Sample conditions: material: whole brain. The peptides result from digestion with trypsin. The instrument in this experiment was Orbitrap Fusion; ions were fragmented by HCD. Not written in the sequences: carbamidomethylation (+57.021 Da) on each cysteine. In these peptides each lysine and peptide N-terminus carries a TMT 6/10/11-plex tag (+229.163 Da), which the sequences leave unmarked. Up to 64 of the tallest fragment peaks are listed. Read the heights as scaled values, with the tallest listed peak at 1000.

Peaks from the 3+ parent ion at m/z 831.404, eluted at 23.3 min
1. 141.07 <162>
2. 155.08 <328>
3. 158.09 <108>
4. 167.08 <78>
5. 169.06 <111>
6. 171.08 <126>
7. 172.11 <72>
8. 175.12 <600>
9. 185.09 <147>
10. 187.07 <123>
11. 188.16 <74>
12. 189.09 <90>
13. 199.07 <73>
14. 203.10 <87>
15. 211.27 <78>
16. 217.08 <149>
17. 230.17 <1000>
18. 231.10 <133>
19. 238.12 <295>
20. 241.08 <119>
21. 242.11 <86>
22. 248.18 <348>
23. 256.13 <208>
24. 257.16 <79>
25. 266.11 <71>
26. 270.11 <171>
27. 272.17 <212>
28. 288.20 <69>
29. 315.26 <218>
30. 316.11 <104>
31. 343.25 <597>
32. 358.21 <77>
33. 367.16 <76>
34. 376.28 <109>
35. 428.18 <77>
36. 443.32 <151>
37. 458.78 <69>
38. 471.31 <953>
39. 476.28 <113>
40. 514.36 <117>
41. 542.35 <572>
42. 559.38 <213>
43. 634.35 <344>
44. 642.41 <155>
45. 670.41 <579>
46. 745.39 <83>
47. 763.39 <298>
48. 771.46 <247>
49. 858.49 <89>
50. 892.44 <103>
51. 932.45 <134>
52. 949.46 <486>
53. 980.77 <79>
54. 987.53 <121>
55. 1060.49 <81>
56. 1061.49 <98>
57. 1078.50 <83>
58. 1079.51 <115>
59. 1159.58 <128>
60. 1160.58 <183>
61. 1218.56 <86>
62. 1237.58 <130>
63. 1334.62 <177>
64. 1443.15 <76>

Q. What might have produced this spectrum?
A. LQAQTSEGDPGTEGEEGTTTVR, probability 99%

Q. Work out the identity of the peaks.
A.
m/z 230.17: cleaved tag
m/z 471.31: b2
m/z 175.12: y1
m/z 343.25: b1
m/z 670.41: b4
m/z 542.35: b3
m/z 949.46: y9
m/z 634.35: y6
m/z 155.08: int. PG
m/z 763.39: y7
m/z 238.12: int. PGT-H2O
m/z 771.46: b5
m/z 315.26: a1
m/z 256.13: int. PGT
m/z 1160.58: b9 iso1
m/z 270.11: int. GDP
m/z 642.41: a4
m/z 443.32: a2
m/z 217.08: int. SE
m/z 185.09: int. TT-H2O
m/z 231.10: int. TE
m/z 1159.58: b9
m/z 171.08: int. TS-H2O
m/z 187.07: int. EG
m/z 987.53: b7
m/z 514.36: a3
m/z 476.28: y4
m/z 169.06: int. EG-H2O
m/z 158.09: y1-NH3
m/z 316.11: int. EGE
m/z 892.44: y8
m/z 1061.49: y10-H2O iso1
m/z 189.09: int. TS
m/z 858.49: b6
m/z 203.10: int. TT
m/z 1218.56: y12-H2O
m/z 745.39: y7-H2O
m/z 1078.50: y10
m/z 1060.49: y10-H2O
m/z 257.16: y2-NH3
m/z 358.21: y3-NH3
m/z 199.07: int. SE-H2O